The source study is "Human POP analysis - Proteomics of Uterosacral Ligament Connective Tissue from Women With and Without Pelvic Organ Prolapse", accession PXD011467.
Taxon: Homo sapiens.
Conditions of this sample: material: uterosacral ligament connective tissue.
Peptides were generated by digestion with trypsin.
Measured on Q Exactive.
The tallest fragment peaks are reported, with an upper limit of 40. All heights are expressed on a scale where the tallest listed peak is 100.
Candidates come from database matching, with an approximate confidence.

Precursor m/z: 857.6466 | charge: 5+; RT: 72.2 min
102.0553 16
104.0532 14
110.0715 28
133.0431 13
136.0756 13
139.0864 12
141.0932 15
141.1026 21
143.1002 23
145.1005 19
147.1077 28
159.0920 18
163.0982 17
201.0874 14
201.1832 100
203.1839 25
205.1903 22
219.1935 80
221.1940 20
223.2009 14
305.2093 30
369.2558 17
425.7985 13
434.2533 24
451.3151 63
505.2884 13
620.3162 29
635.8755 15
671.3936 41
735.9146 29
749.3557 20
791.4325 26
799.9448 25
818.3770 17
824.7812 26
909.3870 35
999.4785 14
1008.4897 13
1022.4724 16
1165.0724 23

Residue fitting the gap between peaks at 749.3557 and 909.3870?
The gap amounts to 160.0313; the matching residue is cysteine (C) with carbamidomethylation at residue mass 160.0306.

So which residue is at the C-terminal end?
K = lysine.

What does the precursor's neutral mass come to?
4283.197 Da, calculated as (m/z − 1.00728) × 5.

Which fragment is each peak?
451.3151 = y1 +K[iTRAQ8plex] | 635.8755 = y5++ | 671.3936 = y6++ +A | 735.9146 = y7++ +E | 799.9448 = y8++ +Q | 434.2533 = b1 +[iTRAQ8plex]-E | 505.2884 = b2 +A | 620.3162 = b3 +D | 749.3557 = b4 +E | 909.3870 = b5 +C[Carbamidomethyl] | 1022.4724 = b6 +I | 1008.4897 = b12++ | 1165.0724 = b15++ +LAE | 791.4325 = y8-NH3++ | 999.4785 = b12-H2O++ | 102.0553 = E immonium | 104.0532 = M immonium | 133.0431 = C(cam) immonium | 305.2093 = intact tag

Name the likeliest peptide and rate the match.
[iTRAQ8plex]-EADEC[Carbamidomethyl]IESEDK[iTRAQ8plex]TLAEMLLQEAEEEK[iTRAQ8plex]K[iTRAQ8plex] [confident, 99%]

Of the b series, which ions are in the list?
b1, b2, b3, b4, b5, b6, b12 and b15.

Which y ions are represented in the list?
y1, y5, y6, y7 and y8.

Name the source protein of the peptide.
Olfactomedin-like protein 1 (OLFML1, Q6UWY5), residues 107 to 132.

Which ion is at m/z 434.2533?
m/z 434.2533 is identified as b1, representing the first residue (E), charge 1+.